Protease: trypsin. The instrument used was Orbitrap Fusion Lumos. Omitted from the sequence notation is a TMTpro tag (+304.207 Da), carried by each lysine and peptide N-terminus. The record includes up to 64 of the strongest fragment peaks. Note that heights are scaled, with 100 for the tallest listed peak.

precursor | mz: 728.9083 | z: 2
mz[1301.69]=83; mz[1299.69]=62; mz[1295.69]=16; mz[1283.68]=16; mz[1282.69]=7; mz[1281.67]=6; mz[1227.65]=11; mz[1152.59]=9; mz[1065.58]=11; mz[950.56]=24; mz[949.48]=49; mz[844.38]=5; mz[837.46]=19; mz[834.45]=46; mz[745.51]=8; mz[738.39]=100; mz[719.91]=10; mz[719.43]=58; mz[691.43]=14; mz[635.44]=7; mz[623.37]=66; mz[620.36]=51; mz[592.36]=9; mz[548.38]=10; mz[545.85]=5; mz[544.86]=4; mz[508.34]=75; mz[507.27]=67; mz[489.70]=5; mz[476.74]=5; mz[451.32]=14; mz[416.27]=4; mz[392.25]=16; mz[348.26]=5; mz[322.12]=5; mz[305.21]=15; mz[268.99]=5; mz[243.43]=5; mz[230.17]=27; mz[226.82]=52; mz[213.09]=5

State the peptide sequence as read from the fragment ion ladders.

With m/z 728.9083 and charge 2+, the precursor has a neutral mass of 1455.802 Da.

From a start of water plus a proton (19.018), the y ions read from the C-terminal end:
y1 451.32: +432.30 = K(+304.21)
y2 508.34: +57.02 = G
y3 623.37: +115.03 = D
y4 738.39: +115.02 = a mass that would fit D
y5 837.46: +99.07 = V
y7 1065.58: +228.12 = possibly D + L/I, or E + V
MH+ exceeds the last y ion by 391.23, corresponding to S with the terminal +304.21

b ions: N-terminus first, starting mass one proton (1.007):
b1 392.25: +391.24 = S with the terminal +304.21
b2 507.27: +115.02 = D
b3 620.36: +113.09 = L/I
b4 719.43: +99.07 = V
b5 834.45: +115.02 = a mass that would fit D
b6 949.48: +115.03 = D
Delta mass, final b ion to full peptide (MH+ minus water): 489.32 = possibly G + K(+304.21)

That gives SDLV[115.02]DGK; these steps do not settle the rest. L = Leu or Ile.

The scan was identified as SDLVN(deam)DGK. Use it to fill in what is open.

Gap 115.02 -> N(deam) (115.027)
The whole peptide comes to 1455.807 Da, against 1455.802 measured.

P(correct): 0.99
Explained peaks:
  305.21 whole tag
  392.25 b1
  451.32 y1
  507.27 b2
  508.34 y2
  592.36 a3
  620.36 b3
  623.37 y3
  691.43 a4
  719.43 b4
  719.91 p-H2O++
  738.39 y4
  834.45 b5
  837.46 y5
  949.48 b6
  1065.58 y7